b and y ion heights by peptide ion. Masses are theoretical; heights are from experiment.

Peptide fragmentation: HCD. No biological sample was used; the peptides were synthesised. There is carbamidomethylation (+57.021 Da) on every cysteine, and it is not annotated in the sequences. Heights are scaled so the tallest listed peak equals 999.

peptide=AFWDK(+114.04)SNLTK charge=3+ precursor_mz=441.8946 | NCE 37
147.1128;899 [y1]
219.1128;290 [b2]
248.1605;859 [y2]
361.2445;310 [y3]
475.2875;350 [y4]
562.3195;999 [y5]
804.4574;180 [y6]
919.4843;559 [y7]

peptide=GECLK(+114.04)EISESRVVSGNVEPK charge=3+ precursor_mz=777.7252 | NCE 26
187.0713;90 [b2]
244.1656;749 [y2]
347.1020;500 [b3]
460.1860;90 [b4]
586.3195;280 [y5]
650.8464;170 [y12^2]
694.3624;699 [y13^2]
702.3239;290 [b5]
730.3730;110 [y7]
750.9045;410 [y14^2]
751.8670;90 [b12^2]
801.4012;100 [b13^2]
815.4258;999 [y15^2]
831.3665;100 [b6]
936.4947;979 [y16^2]
944.4506;130 [b7]
993.0367;629 [y17^2]
1031.4827;80 [b8]
1044.5049;310 [b18^2]
1073.0520;270 [y18^2]

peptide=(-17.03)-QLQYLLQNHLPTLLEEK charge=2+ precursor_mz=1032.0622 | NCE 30
147.1128;240 [y1]
225.1234;110 [b2]
276.1554;340 [y2]
353.1819;909 [b3]
405.1980;280 [y3]
516.2453;889 [b4]
518.2820;370 [y4]
629.3293;629 [b5]
631.3661;130 [y5]
717.9012;190 [y12^2]
742.4134;210 [b6]
774.4432;220 [y13^2]
829.4666;999 [y7]
855.9749;150 [y14^2]
920.0042;140 [y15^2]
942.5506;210 [y8]
1079.6095;230 [y9]
1121.5739;370 [b9]
1193.6525;290 [y10]
1234.6578;529 [b10]
1321.7111;310 [y11]
1432.7583;110 [b12]
1434.7952;270 [y12]
1545.8424;150 [b13]

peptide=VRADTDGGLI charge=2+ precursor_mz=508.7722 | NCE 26
132.1019;400 [y1]
245.1860;80 [y2]
358.1721;30 [b7^2]
386.6828;100 [b8^2]
442.2408;20 [b4]
443.2249;40 [b9^2]
543.2885;10 [b5]
658.3155;60 [b6]
715.3369;50 [b7]
772.3584;999 [b8]
885.4424;849 [b9]

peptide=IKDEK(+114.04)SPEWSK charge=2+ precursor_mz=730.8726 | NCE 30
147.1128;190 [y1]
234.1448;450 [y2]
242.1863;270 [b2]
357.2133;120 [b3]
420.2242;350 [y3]
646.3195;490 [y5]
657.8199;70 [b10^2]
674.3306;919 [y10^2]
728.3937;210 [b5]
733.3515;420 [y6]
815.4258;200 [b6]
975.4894;210 [y7]
1041.5211;190 [b8]
1104.5320;190 [y8]
1219.5590;999 [y9]
1227.6005;180 [b9]
1314.6324;70 [b10]

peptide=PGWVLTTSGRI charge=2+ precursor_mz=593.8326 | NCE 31
132.1019;20 [y1]
155.0815;150 [b2]
341.1608;639 [b3]
345.2245;40 [y3]
432.2565;90 [y4]
440.2292;410 [b4]
516.7955;20 [y9^2]
528.2853;30 [b10^2]
533.3042;230 [y5]
553.3133;130 [b5]
634.3519;769 [y6]
654.3610;20 [b6]
747.4359;999 [y7]
846.5043;450 [y8]
1032.5836;150 [y9]
1089.6051;230 [y10]

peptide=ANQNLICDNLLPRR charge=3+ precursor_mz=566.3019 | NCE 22
186.0873;206 [b2]
314.1459;95 [b3]
384.7456;48 [y6^2]
428.1888;48 [b4]
442.2591;48 [y7^2]
522.2744;539 [y8^2]
541.2729;95 [b5]
578.8164;999 [y9^2]
635.3585;428 [y10^2]
692.3799;793 [y11^2]
756.4092;619 [y12^2]
761.8934;32 [b13^2]
813.4307;32 [y13^2]